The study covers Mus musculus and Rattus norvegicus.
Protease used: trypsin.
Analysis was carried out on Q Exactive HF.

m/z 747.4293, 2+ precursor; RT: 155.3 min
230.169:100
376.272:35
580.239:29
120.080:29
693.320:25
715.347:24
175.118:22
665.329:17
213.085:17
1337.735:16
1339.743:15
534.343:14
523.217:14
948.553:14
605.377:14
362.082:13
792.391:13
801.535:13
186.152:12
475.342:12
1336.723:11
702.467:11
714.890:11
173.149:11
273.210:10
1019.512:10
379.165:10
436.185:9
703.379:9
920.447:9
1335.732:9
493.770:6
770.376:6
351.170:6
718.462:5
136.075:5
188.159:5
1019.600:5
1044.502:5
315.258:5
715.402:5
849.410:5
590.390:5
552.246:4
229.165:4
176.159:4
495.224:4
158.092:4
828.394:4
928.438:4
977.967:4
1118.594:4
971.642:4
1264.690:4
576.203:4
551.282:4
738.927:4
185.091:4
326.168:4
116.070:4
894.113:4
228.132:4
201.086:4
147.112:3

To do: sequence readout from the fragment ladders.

In neutral form, the 2+ precursor at m/z 747.4293 has a mass of 1492.844 Da.

We read the y series from the C-terminus, starting from water plus a proton (19.018):
y1 376.272: +357.254 = K(+229.16)
y2 475.342: +99.070 = V
y? 702.467: +227.125 = perhaps A + R, or L/I + N, or Q + V (order unknown)
y? 801.535: +99.068 = V
y? 971.642: +170.107 = perhaps A + V, or G + L/I (order unknown)
From the last y ion to the intact peptide (MH+): 522.21 = a gap that this step does not resolve

For the b series, read from the N-terminus and start from a proton (1.007):
b1 379.165: +378.158 = C(+45.99) with the terminal +229.16
b2 436.185: +57.020 = G
b3 523.217: +87.032 = S
b4 580.239: +57.022 = G
b5 693.320: +113.081 = L/I
b6 792.391: +99.071 = V
b7 849.410: +57.019 = G
b8 920.447: +71.037 = A
b9 1019.512: +99.065 = V
b10 1118.594: +99.082 = V
Interval from the last b ion to the full peptide (MH+ less H2O): 357.25 = K(+229.16)

Spectrum assigned to (+229.16)-C(+45.99)GSGIVGAVVK(+229.16) (calc. 1492.851 Da). The masses do not tell L from I, so that choice is not read from the ladders.

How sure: 99%
Labelled peaks: 376.272 is y1 | 475.342 is y2 | 702.467 is y5 | 801.535 is y6 | 971.642 is y8 | 379.165 is b1 | 436.185 is b2 | 523.217 is b3 | 580.239 is b4 | 693.320 is b5 | 792.391 is b6 | 849.410 is b7 | 920.447 is b8 | 1019.512 is b9 | 1118.594 is b10 | 351.170 is a1 | 495.224 is a3 | 552.246 is a4 | 665.329 is a5 | 228.132 is int. VGA | 230.169 is tag ion